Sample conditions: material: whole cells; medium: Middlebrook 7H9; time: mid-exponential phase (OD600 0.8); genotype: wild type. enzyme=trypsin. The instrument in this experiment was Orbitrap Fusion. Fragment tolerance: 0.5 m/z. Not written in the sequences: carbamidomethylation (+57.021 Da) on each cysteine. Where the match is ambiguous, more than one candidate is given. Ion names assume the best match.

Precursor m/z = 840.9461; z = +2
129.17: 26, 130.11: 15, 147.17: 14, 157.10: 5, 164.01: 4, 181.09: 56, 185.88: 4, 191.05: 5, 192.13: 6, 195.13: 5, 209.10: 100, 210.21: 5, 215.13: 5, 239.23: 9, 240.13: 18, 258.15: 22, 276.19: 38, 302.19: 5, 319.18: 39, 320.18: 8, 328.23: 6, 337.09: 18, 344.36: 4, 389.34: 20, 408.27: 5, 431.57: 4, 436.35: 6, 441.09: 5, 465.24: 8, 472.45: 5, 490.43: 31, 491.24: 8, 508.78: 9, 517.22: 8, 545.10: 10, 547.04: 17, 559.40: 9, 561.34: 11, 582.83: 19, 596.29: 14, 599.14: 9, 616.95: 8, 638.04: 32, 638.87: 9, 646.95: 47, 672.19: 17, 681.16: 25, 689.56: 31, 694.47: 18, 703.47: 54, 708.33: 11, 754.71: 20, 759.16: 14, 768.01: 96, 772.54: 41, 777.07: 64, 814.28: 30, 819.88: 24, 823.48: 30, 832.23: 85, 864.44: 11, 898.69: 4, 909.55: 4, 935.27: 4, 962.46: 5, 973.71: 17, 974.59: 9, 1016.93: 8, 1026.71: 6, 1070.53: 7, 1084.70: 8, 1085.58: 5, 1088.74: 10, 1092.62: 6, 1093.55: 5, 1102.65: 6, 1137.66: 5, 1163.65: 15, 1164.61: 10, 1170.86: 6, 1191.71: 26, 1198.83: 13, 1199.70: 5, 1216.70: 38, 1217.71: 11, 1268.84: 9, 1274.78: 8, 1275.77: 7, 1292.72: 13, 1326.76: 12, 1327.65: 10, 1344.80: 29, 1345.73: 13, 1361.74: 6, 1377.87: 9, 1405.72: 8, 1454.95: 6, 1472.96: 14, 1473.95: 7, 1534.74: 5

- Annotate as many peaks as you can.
  147.17 y1 +K, 276.19 y2 +E, 389.34 y3 +L, 490.43 y4 +T, 973.71 y8, 1102.65 y9 +E, 1216.70 y10 +N, 1344.80 y11 +K, 1472.96 y12 +Q, 772.54 y13²⁺ +A, 209.10 b2 +HA, 337.09 b3 +Q, 465.24 b4 +K, 708.33 b6 +NE, 864.44 b7 +R, 1092.62 b9 +PM, 547.04 b9²⁺, 1191.71 b10 +V, 1292.72 b11 +T, 646.95 b11²⁺, 1405.72 b12 +L, 1534.74 b13 +E, 768.01 b13²⁺, 129.17 y1-H2O, 258.15 y2-H2O, 1084.70 y9-H2O, 1326.76 y11-H2O, 1454.95 y12-H2O, 191.05 b2-H2O, 192.13 b2-NH3, 319.18 b3-H2O, 561.34 b5-H2O, 1274.78 b11-H2O, 181.09 a2, 1163.65 a10, 703.47 b12²⁺ or y6-NH3, 832.23 prec-H2O²⁺, 491.24 y4 M+1, 974.59 y8 M+1, 1093.55 b9 M+1, 1217.71 y10 M+1, 1327.65 y11-H2O M+1, 1345.73 y11 M+1, 1473.95 y12 M+1

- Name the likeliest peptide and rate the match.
  HAQKNERPMVTLEK
Confidence in the match: 99%

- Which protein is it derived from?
  Methionine synthase (metH, A0QZX6), residues 910 to 923.

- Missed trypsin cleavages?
  1, namely after K4.

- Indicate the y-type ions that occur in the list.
  y1, y2, y3, y4, y8, y9, y10, y11, y12 and y13.

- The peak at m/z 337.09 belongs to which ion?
  m/z 337.09 is due to b3, that is, the first 3 residues (HAQ), charge 1+.